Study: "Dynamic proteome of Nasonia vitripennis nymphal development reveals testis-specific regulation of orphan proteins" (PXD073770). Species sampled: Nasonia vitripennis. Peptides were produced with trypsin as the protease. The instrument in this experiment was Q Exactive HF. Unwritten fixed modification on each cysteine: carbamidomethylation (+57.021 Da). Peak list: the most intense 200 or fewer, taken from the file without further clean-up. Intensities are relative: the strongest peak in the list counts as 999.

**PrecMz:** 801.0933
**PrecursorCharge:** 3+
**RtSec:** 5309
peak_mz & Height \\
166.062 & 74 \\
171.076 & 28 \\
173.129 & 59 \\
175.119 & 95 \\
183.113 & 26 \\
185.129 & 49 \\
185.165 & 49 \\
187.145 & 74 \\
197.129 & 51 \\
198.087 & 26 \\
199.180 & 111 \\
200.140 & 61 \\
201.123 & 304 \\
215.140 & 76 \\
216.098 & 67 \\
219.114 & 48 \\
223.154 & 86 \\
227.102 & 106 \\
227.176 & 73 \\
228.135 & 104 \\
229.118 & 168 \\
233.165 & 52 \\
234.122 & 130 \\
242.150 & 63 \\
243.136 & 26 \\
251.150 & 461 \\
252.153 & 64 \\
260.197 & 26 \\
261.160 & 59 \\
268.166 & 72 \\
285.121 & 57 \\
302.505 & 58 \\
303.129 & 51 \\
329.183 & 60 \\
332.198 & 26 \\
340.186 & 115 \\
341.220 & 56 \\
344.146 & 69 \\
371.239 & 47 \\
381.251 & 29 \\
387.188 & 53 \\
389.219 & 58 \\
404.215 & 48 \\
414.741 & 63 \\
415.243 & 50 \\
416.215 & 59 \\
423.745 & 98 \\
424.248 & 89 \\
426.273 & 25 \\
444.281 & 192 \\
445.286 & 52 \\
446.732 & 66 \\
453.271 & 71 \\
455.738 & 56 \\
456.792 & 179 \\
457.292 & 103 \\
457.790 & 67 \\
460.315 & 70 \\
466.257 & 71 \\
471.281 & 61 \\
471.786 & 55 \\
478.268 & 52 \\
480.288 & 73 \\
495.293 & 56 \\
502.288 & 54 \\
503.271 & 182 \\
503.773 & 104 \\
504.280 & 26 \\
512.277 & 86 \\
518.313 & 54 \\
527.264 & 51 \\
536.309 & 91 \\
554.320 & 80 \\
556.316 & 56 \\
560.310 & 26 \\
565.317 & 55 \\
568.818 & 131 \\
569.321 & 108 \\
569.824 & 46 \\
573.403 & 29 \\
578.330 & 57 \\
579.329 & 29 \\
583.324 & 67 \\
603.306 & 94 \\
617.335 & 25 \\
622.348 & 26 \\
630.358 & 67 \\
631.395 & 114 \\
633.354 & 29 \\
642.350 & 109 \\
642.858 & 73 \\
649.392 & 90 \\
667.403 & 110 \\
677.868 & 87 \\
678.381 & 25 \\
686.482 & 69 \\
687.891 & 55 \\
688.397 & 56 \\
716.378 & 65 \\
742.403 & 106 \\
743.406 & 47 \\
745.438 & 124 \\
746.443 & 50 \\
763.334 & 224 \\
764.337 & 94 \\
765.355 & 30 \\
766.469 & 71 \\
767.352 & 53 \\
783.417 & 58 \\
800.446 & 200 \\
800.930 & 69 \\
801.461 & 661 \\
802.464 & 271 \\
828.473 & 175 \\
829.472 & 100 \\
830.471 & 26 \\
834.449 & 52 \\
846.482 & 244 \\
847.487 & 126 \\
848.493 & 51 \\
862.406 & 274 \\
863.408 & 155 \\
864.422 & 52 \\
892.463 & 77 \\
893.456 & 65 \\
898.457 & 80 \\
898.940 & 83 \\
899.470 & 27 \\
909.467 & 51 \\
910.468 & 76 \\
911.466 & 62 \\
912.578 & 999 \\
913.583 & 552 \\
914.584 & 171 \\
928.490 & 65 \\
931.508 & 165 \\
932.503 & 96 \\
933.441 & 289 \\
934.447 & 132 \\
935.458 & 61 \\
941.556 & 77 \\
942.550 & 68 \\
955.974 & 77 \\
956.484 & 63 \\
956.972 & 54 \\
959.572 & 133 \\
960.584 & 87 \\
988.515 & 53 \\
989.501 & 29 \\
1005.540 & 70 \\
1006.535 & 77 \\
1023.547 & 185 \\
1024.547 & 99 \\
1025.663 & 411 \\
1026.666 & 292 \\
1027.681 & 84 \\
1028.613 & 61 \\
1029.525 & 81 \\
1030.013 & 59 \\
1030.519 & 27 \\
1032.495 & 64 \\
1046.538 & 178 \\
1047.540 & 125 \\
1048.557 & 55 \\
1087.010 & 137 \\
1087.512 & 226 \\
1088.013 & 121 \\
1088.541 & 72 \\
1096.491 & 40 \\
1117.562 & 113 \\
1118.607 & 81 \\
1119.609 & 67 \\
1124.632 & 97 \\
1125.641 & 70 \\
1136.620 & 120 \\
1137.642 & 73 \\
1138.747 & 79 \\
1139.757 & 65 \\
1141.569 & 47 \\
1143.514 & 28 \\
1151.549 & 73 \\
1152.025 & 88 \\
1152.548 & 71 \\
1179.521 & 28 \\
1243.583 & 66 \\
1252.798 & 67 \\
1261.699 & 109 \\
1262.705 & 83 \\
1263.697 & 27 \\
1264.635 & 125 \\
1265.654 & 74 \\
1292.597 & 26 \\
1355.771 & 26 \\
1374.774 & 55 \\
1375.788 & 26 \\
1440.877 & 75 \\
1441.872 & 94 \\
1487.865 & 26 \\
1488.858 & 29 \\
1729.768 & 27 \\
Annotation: 404.215 y(3) +QEK; 603.306 y(5) +AQ; 763.334 y(6) +C; 862.406 y(7) +V; 933.441 y(8) +A; 1046.538 y(9) +L; 1117.562 y(10) +A; 1264.635 y(11) +F; 909.467 y(16)++; 242.150 b(2) +QL; 341.220 b(3) +V; 583.324 b(5) +QN; 910.468 b(8) +PET; 1023.547 b(9) +L; 1136.620 b(10) +I; 387.188 y(3)-NH3; 565.317 b(5)-H2O; 892.463 b(8)-H2O; 1005.540 b(9)-H2O; 1006.535 b(9)-NH3; 1118.607 b(10)-H2O; 764.337 y(6) 13C; 863.408 y(7) 13C; 911.466 b(8) 13C; 934.447 y(8) 13C; 935.458 y(8) 13C2; 1024.547 b(9) 13C; 1047.540 y(9) 13C; 1119.609 b(10)-H2O 13C
Candidate: QLVQNPETLIFALAVCAQQEK as its M+1 isotope - very likely
Backbone bonds with an ion: 13 of 20
Likely co-fragmented peptide: LHPVALNTISTNILPEILTLVK (3+, m/z 800.48): 251.150 b(2); 460.315 y(4); 631.395 b(6); 686.482 y(6); 745.438 b(7); 846.482 b(8); 912.578 y(8); 959.572 b(9); 1025.663 y(9); 1138.747 y(10); 1374.774 b(13); 1440.877 y(13); 1487.865 b(14)